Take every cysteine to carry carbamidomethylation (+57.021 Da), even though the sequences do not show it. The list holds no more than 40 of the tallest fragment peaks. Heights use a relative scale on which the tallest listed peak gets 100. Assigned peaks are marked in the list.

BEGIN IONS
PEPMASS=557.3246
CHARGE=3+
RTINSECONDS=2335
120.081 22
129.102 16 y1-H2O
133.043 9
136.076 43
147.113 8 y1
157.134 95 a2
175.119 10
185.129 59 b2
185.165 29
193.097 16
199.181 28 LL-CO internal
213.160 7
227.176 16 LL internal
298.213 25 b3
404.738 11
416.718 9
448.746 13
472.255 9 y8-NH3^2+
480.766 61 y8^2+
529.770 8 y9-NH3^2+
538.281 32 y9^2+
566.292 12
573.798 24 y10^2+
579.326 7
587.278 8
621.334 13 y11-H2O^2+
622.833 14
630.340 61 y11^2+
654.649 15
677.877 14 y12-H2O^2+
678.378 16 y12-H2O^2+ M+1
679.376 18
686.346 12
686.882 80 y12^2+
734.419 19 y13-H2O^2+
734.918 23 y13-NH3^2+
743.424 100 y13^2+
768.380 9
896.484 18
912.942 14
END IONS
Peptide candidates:
#1 ALLILAN[Deamidated]GRRDESLK - 99%
Molecular formula: C72H128N22O23; Calculated mass: 1668.9523 Da; Precursor mass error: -0.2 ppm; Explained intensity: 70%

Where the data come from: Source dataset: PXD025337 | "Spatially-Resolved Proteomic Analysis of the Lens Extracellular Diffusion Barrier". The sample was obtained from Bos taurus. Laser capture microdissection of three cortical regions; soluble and insoluble fractions prepared; reduction, alkylation, Lys-C/trypsin digestion; LC-MS/MS on Q Exactive Plus. Recorded for this sample: material: lens cortex (laser capture microdissected). Protease used: trypsin. Instrument: Q Exactive Plus, HCD.